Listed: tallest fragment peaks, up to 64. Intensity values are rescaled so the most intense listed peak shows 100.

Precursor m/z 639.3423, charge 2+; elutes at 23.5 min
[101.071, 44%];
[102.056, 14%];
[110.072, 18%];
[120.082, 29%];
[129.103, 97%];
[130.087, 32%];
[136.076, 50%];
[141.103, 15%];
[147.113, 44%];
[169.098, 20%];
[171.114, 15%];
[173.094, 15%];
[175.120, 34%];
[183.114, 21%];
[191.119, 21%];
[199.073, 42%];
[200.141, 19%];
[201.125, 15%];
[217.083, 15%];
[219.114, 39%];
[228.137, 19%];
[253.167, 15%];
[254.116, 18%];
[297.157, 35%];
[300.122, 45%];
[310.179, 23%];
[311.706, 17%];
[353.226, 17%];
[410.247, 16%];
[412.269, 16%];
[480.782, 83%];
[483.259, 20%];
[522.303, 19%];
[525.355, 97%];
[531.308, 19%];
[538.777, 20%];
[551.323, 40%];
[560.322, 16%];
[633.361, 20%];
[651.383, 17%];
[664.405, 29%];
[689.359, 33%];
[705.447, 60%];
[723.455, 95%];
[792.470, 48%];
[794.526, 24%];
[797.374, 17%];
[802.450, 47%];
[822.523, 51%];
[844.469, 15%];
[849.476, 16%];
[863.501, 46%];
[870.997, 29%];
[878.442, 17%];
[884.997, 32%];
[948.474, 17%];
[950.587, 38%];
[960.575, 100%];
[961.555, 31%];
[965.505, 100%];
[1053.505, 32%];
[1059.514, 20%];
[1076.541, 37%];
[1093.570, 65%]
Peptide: DTTPAQLAAVYK
Confidence in the match: secure
Modified residues: none
Elemental formula: C57H92N14O19
Calculated monoisotopic mass: 1276.6663 Da
Error: +2.9 ppm
Explained intensity: 33%
Bond coverage: 8 of 11
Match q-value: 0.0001
Protein: Pyruvate:ferredoxin oxidoreductase (DEACI_1074, A0A8S0WWS8)
Protein positions: 368-379
Taxon: Acididesulfobacillus acetoxydans
Order taken from the database: D1-T2, A8-V10
Annotation: [(147.113, "y(1)"), (310.179, "y(2)"), (551.323, "y(5)"), (664.405, "y(6)"), (792.470, "y(7)"), (863.501, "y(8)"), (480.782, "y(9)++"), (531.308, "y(10)++"), (217.083, "b(2)"), (129.103, "y(1)-H2O"), (130.087, "y(1)-NH3"), (522.303, "y(10)-H2O++"), (199.073, "b(2)-H2O"), (300.122, "b(3)-H2O"), (297.157, "internal-PAQ"), (101.071, "immonium Q"), (136.076, "immonium Y")]
Likely co-fragmented peptide: IRAALPTVQYLEREGAK (3+), giving b(4) 412.269, b(5) 525.355, y(5) 560.322, y(6) 689.359, b(7) 723.455, y(7) 802.450, b(8) 822.523, b(9) 950.587, y(8) 965.505, y(9) 1093.570

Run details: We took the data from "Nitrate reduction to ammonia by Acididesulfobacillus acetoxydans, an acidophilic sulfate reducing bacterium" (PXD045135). The origin of the sample is Acididesulfobacillus acetoxydans. The sample: strain: DSM 29876; material: cells; medium: anoxic basal medium with glycerol and yeast extract; time: mid-exponential phase; treatment: sulfate as electron acceptor (20 mM sulfate). Enzyme: trypsin. Instrument used: Orbitrap Exploris 480. Fragmentation used: HCD.